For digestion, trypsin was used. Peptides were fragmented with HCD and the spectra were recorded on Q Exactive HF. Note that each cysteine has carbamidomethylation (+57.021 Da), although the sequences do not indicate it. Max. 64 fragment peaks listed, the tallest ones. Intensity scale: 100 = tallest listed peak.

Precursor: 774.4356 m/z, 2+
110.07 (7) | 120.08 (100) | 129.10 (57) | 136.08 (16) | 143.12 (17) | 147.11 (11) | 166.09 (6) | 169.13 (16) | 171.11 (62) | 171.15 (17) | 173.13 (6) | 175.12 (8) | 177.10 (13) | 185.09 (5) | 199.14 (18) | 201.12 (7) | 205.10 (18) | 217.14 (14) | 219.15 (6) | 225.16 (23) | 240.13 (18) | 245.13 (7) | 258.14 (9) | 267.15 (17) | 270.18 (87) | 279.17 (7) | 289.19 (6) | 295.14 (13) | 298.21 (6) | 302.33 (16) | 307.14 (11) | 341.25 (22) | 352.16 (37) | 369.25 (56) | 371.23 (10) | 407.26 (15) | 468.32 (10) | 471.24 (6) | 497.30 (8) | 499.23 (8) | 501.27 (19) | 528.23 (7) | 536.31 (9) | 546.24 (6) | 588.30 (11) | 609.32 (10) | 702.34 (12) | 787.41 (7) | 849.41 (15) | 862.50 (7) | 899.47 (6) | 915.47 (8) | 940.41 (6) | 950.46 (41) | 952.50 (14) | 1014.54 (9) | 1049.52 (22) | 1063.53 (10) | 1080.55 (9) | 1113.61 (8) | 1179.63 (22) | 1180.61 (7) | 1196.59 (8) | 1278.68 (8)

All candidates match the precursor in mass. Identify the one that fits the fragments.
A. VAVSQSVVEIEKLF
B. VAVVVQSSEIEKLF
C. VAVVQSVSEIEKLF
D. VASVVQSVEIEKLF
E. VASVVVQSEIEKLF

Selected: B, VAVVVQSSEIEKLF.

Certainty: very strong
Peak assignments: 120.08: F immonium, 143.12: a2, 166.09: y1, 171.11: b2, 171.15: int(VV-28), 199.14: int(VV), 240.13: int(EK-18), 258.14: int(EK), 270.18: b3, 279.17: y2, 298.21: int(VVV), 341.25: a4, 369.25: b4, 371.23: int(IEK), 407.26: y3, 468.32: b5, 536.31: y4, 899.47: b9, 952.50: y8, 1063.53: y9-17, 1080.55: y9, 1179.63: y10, 1278.68: y11